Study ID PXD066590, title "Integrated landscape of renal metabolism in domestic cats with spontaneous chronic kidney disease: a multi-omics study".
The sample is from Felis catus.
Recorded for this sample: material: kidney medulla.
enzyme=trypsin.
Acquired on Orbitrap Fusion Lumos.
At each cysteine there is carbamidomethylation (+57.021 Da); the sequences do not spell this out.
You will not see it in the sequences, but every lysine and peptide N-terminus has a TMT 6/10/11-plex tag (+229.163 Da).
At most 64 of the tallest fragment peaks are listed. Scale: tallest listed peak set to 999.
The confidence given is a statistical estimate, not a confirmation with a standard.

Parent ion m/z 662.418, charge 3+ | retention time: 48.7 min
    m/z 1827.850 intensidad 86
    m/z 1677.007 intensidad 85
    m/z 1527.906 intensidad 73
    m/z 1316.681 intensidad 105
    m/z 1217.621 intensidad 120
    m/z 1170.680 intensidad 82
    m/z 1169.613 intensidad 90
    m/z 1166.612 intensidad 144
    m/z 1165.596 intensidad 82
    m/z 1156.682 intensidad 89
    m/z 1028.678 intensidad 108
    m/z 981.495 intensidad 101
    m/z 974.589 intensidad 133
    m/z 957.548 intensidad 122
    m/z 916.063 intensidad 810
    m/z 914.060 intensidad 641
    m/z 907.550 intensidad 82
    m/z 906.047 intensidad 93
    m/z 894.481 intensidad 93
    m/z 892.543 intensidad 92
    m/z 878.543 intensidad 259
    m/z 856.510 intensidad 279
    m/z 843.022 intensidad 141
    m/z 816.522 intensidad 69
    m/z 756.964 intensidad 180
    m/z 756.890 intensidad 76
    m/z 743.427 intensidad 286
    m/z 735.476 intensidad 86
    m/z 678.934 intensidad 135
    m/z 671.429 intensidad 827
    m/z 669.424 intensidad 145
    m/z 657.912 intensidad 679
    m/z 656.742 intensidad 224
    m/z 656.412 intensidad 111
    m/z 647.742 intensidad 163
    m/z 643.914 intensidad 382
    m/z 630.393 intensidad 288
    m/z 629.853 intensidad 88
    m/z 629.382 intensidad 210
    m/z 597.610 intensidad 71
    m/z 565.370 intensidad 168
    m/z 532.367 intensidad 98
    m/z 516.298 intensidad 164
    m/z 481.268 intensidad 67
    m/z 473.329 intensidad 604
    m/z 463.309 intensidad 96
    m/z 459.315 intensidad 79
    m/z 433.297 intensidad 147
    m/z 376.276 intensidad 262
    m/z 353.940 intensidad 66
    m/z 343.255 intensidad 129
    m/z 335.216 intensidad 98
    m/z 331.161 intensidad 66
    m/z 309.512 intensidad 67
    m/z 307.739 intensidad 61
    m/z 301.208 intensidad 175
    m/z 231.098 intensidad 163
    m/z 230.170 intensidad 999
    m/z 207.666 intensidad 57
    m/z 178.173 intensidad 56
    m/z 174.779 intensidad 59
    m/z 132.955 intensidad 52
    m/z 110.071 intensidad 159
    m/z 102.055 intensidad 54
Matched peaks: 376.276 [y1+]; 473.329 [y2+]; 671.429 [y4+]; 1028.678 [y5+]; 565.370 [y6++]; 678.934 [y8++]; 735.476 [y9++]; 843.022 [y11++]; 301.208 [b1+]; 516.298 [b3+]; 629.382 [b4+]; 743.427 [b5+]; 856.510 [b6+]; 957.548 [b7+]; 657.912 [b8++]; 756.964 [b10++]; 656.412 [parent-H2O+++]; 656.742 [parent-NH3+++]; 459.315 [int. TK]; 230.170 [tag ion]
Best match: ASQLNITKPTPK, 0.99
Share of listed intensity explained: 49%
Bond coverage: 9 of 11
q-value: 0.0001
Protein's organism: Felis catus
Measured neutral mass: 1984.232 Da
Residues the ladder does not order: S2-Q3, P9-T10